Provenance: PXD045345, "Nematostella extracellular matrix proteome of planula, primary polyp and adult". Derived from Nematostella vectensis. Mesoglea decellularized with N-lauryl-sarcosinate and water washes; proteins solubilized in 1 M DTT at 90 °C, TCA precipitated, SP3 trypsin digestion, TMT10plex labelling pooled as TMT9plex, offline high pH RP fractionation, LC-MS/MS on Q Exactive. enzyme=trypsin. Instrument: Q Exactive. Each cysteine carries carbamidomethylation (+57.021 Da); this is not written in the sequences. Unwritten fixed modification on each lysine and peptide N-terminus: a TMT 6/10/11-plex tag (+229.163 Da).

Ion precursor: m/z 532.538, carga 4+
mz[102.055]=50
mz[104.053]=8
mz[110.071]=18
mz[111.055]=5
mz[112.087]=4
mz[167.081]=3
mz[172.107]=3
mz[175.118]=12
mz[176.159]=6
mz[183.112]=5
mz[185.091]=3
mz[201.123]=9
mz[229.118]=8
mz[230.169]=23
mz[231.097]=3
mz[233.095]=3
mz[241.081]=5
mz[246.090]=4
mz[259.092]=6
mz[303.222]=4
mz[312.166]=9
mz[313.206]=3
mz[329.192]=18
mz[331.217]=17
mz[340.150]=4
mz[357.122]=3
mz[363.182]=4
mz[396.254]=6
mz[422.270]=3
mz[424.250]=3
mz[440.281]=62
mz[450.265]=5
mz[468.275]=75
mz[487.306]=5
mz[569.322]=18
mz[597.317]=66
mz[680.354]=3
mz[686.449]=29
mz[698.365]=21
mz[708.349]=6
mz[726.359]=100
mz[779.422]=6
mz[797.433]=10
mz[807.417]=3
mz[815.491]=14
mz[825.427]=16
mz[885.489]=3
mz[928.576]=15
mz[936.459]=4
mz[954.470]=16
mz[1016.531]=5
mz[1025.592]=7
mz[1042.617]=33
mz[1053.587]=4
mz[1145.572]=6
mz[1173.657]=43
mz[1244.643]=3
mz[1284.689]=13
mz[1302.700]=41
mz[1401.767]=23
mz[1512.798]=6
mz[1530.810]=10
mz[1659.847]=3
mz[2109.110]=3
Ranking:
* THEEVEMNLEKPGR	almost certain
PTMs: only the fixed ones; Calculated monoisotopic mass: 2126.1196 Da; Share of listed intensity explained: 91%; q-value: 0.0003; Source protein: Regulator of G-protein signaling 7 (NEMVEDRAFT_v1g230662, A7SPN2); Location: 346-359; Taxon: Nematostella vectensis; Stretches of unproven order: P12-G13
Fragment annotation:
mz[102.055]=50 = imm(E)
mz[104.053]=8 = imm(M)
mz[110.071]=18 = imm(H)
mz[111.055]=5 = n/a
mz[112.087]=4 = imm(R-17)
mz[167.081]=3 = n/a
mz[172.107]=3 = n/a
mz[175.118]=12 = y1
mz[176.159]=6 = n/a
mz[183.112]=5 = n/a
mz[185.091]=3 = n/a
mz[201.123]=9 = int EV-28
mz[229.118]=8 = int EV
mz[230.169]=23 = cleaved tag
mz[231.097]=3 = int EE-28
mz[233.095]=3 = n/a
mz[241.081]=5 = int EE-18
mz[246.090]=4 = int MN
mz[259.092]=6 = int EE
mz[303.222]=4 = a1
mz[312.166]=9 = y3-17
mz[313.206]=3 = n/a
mz[329.192]=18 = y3
mz[331.217]=17 = b1
mz[340.150]=4 = n/a
mz[357.122]=3 = n/a
mz[363.182]=4 = n/a
mz[396.254]=6 = n/a
mz[422.270]=3 = n/a
mz[424.250]=3 = n/a
mz[440.281]=62 = a2
mz[450.265]=5 = b2-18
mz[468.275]=75 = b2
mz[487.306]=5 = int EK
mz[569.322]=18 = a3
mz[597.317]=66 = b3
mz[680.354]=3 = n/a
mz[686.449]=29 = y4
mz[698.365]=21 = a4
mz[708.349]=6 = b4-18
mz[726.359]=100 = b4
mz[779.422]=6 = n/a
mz[797.433]=10 = a5
mz[807.417]=3 = b5-18
mz[815.491]=14 = y5
mz[825.427]=16 = b5
mz[885.489]=3 = n/a
mz[928.576]=15 = y6
mz[936.459]=4 = b6-18
mz[954.470]=16 = b6
mz[1016.531]=5 = n/a
mz[1025.592]=7 = y7-17
mz[1042.617]=33 = y7
mz[1053.587]=4 = n/a
mz[1145.572]=6 = n/a
mz[1173.657]=43 = y8
mz[1244.643]=3 = n/a
mz[1284.689]=13 = y9-18
mz[1302.700]=41 = y9
mz[1401.767]=23 = y10
mz[1512.798]=6 = y11-18
mz[1530.810]=10 = y11
mz[1659.847]=3 = y12
mz[2109.110]=3 = n/a